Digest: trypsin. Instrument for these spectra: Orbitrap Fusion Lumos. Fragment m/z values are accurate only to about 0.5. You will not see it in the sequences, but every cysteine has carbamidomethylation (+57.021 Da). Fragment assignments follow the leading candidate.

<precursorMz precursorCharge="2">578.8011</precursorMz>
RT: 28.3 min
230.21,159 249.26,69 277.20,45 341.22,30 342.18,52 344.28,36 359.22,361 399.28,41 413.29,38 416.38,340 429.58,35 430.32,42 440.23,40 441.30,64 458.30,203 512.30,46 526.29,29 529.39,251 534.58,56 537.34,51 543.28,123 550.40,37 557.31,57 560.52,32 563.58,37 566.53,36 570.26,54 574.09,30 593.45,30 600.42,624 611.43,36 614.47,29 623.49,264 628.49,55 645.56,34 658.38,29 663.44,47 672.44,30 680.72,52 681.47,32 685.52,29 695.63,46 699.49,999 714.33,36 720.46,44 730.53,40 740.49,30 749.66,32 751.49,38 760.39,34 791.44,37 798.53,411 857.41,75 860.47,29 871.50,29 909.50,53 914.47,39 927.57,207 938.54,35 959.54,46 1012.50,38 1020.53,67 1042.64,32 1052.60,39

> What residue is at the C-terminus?
That is arginine (R).

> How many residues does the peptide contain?
11 residues long.

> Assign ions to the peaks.
230.21  b_2
341.22  b_3-H2O
342.18  b_3-NH3
359.22  b_3
399.28  y_4-NH3
416.38  y_4
430.32  a_4
440.23  b_4-H2O
441.30  b_4-NH3
458.30  b_4
529.39  y_5
557.31  b_5
600.42  y_6
611.43  b_6-NH3
628.49  b_6
681.47  y_7-H2O
699.49  y_7
798.53  y_8
909.50  y_9-H2O
927.57  y_9
1042.64  y_10

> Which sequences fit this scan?
1. NDEVVALPSGR | 99%